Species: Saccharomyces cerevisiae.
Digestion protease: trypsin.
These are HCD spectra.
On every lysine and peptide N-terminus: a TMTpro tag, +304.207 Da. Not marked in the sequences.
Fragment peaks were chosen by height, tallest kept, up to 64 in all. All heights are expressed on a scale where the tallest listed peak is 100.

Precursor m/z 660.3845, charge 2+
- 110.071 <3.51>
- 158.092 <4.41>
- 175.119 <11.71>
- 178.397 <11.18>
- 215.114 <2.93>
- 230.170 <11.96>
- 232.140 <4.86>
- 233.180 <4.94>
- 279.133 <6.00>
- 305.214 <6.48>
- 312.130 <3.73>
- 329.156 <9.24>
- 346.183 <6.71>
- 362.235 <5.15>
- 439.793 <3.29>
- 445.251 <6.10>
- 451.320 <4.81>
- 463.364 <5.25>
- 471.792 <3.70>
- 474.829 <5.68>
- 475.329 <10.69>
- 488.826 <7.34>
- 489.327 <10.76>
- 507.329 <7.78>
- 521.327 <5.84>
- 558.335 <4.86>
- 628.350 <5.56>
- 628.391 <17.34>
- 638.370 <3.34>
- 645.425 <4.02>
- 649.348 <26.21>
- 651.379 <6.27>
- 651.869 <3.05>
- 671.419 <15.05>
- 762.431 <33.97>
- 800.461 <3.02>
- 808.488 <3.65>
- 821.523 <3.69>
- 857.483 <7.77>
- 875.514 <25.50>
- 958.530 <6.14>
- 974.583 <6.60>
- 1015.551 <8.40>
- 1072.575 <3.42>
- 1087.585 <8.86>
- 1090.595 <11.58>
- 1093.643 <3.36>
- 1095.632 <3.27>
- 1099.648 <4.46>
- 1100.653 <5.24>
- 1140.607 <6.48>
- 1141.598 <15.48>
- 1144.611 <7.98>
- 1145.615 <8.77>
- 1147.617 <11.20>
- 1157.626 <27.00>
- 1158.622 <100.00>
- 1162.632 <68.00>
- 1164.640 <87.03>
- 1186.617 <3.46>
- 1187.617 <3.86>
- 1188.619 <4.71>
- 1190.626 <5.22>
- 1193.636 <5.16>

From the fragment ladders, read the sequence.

With m/z 660.3845 and charge 2+, the precursor has a neutral mass of 1318.754 Da.

For the y series, read from the C-terminus and start from water plus a proton (19.018):
y1 175.119: +156.101 = R
y2 232.140: +57.021 = G
y3 346.183: +114.043 = N
y4 445.251: +99.068 = V
y5 558.335: +113.084 = L/I
y6 671.419: +113.084 = L/I
y7 800.461: +129.042 = E
y8 857.483: +57.022 = G
y9 958.530: +101.047 = T
From the last y ion to the intact peptide (MH+): 361.23 = G with the terminal +304.21

b ions, from the N-terminus, starting at a proton (1.007):
b1 362.235: +361.228 = G with the terminal +304.21
b? 649.348: +287.113 = a gap that may be T + W (this step gives no order)
b? 762.431: +113.083 = L/I
b? 875.514: +113.083 = L/I
b? 974.583: +99.069 = V
Delta (MH+ - H2O - last b): 327.17 = a gap, not read here

Spectrum assigned to GTGEILVNGR (calc. 1318.753 Da). The mass differences alone cannot distinguish L from I.

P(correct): 99%
Matched peaks: y1-NH3 = 158.092 | y1 = 175.119 | y2-NH3 = 215.114 | y2 = 232.140 | tag ion = 305.214 | y3-NH3 = 329.156 | y3 = 346.183 | b1 = 362.235 | y4 = 445.251 | y5 = 558.335 | b4 = 649.348 | parent-H2O 2+ = 651.379 | parent-NH3 2+ = 651.869 | y6 = 671.419 | b5 = 762.431 | y7 = 800.461 | y8 = 857.483 | b6 = 875.514 | y9 = 958.530 | b7 = 974.583